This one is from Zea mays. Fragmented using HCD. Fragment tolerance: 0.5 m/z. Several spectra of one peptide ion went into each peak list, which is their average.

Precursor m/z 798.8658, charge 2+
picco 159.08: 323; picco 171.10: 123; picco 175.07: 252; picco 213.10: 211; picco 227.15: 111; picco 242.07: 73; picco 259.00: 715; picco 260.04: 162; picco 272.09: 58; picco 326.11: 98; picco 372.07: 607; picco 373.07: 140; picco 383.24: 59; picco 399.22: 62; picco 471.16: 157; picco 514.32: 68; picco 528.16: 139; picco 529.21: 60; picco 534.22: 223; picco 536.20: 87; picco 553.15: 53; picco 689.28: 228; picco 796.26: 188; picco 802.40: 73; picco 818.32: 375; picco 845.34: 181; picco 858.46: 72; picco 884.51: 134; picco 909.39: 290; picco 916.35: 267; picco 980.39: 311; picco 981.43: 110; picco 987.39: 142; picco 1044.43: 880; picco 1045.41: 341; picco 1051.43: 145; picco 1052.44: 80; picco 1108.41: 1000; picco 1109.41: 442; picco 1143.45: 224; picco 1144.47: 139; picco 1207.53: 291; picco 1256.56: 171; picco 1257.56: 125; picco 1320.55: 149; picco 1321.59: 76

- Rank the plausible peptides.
  #1 EM(+15.99)LVGAALM(+15.99)DEETR - almost certain, 99%

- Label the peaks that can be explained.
  m/z 175.07: y1
m/z 534.22: y4
m/z 796.26: y6
m/z 909.39: y7
m/z 980.39: y8
m/z 1051.43: y9
m/z 1108.41: y10
m/z 1207.53: y11
m/z 1320.55: y12
m/z 259.00: b2-H2O
m/z 372.07: b3-H2O
m/z 471.16: b4-H2O
m/z 528.16: b5-H2O
m/z 373.07: b3-H2O isotope
m/z 981.43: y8 isotope
m/z 1052.44: y9 isotope
m/z 1109.41: y10 isotope

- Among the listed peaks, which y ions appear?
  y1, y4, y6, y7, y8, y9, y10, y11 and y12.

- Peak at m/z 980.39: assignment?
  m/z 980.39 is due to y8, that is, the last 8 residues (ALMDEETR), charge 1+.

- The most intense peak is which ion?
  Assignment for m/z 1108.41: y10, i.e. the last 10 residues (GAALMDEETR), charge 1+.